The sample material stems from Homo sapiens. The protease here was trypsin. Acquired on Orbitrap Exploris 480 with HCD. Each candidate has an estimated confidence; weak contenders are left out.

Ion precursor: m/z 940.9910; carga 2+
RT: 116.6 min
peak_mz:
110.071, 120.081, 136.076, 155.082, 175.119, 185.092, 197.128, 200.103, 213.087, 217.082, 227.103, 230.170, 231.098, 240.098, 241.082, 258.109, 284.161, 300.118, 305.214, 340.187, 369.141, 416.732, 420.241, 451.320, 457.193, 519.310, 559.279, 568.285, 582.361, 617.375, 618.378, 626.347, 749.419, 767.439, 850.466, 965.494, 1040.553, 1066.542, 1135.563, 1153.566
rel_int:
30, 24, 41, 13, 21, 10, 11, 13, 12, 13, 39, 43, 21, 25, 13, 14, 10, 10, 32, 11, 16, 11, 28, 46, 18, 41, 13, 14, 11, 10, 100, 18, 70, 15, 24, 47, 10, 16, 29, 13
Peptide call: [+42.0106]-TSPEIASLSWGQMK[+304.2071] (90%)
Modifications: acetylation on the N-terminus and a TMTpro tag on K14
Formula: C77[13C]7H134N18[15N]2O26S
Monoisotopic mass: 1879.9674 Da
Intensity explained: 17%
Bonds covered: 6 of 13
Species: Homo sapiens
Measured neutral mass: 1879.967 Da
Residues whose order the peaks leave open: T1-S2, P3-E4, I5-L8, S9-W10, G11-Q12
Ion assignments: y1 = 451.320 | cleaved tag = 305.214 | b2 = 231.098 | b4 = 457.193 | y4 = 767.439 | b2-H2O = 213.087 | y2 = 582.361 | y6 = 1040.553